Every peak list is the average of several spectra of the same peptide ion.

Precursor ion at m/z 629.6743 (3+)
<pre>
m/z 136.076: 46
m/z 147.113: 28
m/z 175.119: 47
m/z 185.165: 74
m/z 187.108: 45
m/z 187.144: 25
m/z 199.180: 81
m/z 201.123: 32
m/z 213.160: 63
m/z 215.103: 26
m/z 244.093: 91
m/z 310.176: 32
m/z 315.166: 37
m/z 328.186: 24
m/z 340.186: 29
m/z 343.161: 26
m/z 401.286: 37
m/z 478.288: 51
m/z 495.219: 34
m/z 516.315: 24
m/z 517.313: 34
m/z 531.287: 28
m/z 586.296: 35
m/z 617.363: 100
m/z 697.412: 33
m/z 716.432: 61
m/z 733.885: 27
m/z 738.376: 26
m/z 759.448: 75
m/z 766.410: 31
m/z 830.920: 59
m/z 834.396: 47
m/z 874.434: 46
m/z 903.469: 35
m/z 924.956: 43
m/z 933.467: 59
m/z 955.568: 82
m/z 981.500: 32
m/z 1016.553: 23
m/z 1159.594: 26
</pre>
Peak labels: 175.12 = y1 +R, 401.29 = y3 +IL, 516.32 = y4 +D, 617.36 = y5 +T, 716.43 = y6 +V, 1159.59 = y10, 733.89 = y12^2 +H[Carbamidomethyl]I, 830.92 = y14^2 +GH, 586.30 = b10^2, 199.18 = a2
Proposed peptide: LIGHH[Carbamidomethyl]IADEQVTDILR, probability 75% or LIGH[Carbamidomethyl]HIADEQVTDILR, probability 15%
Protein: Phenylalanine--tRNA ligase beta subunit (pheT, P07395)
Species: Escherichia coli

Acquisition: The sample was taken from Escherichia coli. Note that fragmentation was by HCD.